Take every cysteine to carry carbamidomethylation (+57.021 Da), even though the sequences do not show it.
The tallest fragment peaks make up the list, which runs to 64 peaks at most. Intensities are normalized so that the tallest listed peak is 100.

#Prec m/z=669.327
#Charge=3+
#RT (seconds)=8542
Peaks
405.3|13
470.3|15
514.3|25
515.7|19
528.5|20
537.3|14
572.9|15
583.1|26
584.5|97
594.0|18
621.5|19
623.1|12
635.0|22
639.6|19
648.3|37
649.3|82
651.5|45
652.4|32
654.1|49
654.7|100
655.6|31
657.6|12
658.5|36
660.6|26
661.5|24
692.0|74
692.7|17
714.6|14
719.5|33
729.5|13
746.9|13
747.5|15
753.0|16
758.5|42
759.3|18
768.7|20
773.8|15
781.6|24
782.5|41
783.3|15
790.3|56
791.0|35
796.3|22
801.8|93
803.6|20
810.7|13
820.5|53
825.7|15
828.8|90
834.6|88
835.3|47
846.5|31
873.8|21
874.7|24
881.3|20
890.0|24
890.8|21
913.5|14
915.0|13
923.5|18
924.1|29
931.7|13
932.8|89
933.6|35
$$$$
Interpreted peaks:
- 801.8: b15^2
- 932.8: y17^2
- 820.5: y7
- 782.5: y14^2
- 719.5: y6
- 846.5: y15^2
- 514.3: b5
- 594.0: b11^2
- 537.3: b10^2
- 405.3: y3
Peptide: (carb)-VGDQAPDFTVLTNSLEEK - 80%
Precursor neutral mass: 2004.959 Da

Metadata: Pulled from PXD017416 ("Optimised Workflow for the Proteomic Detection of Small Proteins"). Source species: Bacillus subtilis subsp. subtilis str. 168. Sample conditions: strain: 168 trp+; material: cells; extract: Lys-C digest; method: LTQ Orbitrap Elite, CID. The fragments were produced by CID. Expect fragment mass errors of up to 0.5 m/z.